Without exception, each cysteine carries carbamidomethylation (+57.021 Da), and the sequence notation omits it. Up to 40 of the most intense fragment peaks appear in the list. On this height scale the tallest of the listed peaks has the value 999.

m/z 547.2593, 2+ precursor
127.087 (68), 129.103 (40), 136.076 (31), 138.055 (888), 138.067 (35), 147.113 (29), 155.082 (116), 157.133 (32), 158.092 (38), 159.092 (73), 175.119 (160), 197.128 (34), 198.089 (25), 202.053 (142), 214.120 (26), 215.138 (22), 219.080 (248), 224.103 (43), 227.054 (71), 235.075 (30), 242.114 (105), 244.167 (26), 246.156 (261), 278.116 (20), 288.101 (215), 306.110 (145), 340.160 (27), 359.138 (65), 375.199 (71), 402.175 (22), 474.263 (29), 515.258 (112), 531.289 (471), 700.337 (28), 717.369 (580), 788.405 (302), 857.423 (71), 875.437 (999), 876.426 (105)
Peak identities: b2-CH4SO = 155.082, y1-NH3 = 158.092, imm(W) = 159.092, y1 = 175.119, b2 = 219.080, int. M(ox)S = 235.075, b3-CH4SO = 242.114, y2 = 246.156, a3 = 278.116, b3-H2O = 288.101, b3 = 306.110, b4-H2O = 359.138, y3 = 375.199, int. SAWG = 402.175, y4 = 474.263, p-CH4SO 2+ = 515.258, y5 = 531.289, y6-NH3 = 700.337, y6 = 717.369, y7 = 788.405, y8-H2O = 857.423, y8 = 875.437
Likeliest peptide: AM(ox)SAWGVEAR - 99%
Modifications: oxidation on M2 | Elemental formula: C46H72N14O15S | Theoretical neutral mass: 1092.5022 Da | Precursor error: +1.7 ppm | Explained intensity: 72% | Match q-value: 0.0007 | Protein match: Asparagine synthetase B [glutamine-hydrolyzing] (asnB, P22106) | Residues: 392-401 | Residues whose order the peaks leave open: A1-M2

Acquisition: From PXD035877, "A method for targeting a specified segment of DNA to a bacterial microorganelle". Biological source: Escherichia coli. Strep-Tactin XT affinity-purified microcompartments separated by SDS-PAGE; ~5 mm gel bands reduced, alkylated, trypsin digested; nano C18 LC with NanoMate electrospray, Bruker solariX XR FT-ICR, HCD MS/MS, Sequest HT search. Conditions of this sample: strain: JW0336 (Keio collection, lacI deletion); material: affinity-purified Pdu microcompartments; treatment: L-arabinose induction; dose: 0.4% L-arabinose; time: 1 h induction; medium: M9 minimal medium with 0.2% glucose; extract: SDS-PAGE gel band tryptic digest; method: nanoLC C18, solariX XR FT-ICR, HCD MS/MS. Proteolytic enzyme: trypsin. Fragmentation method: HCD.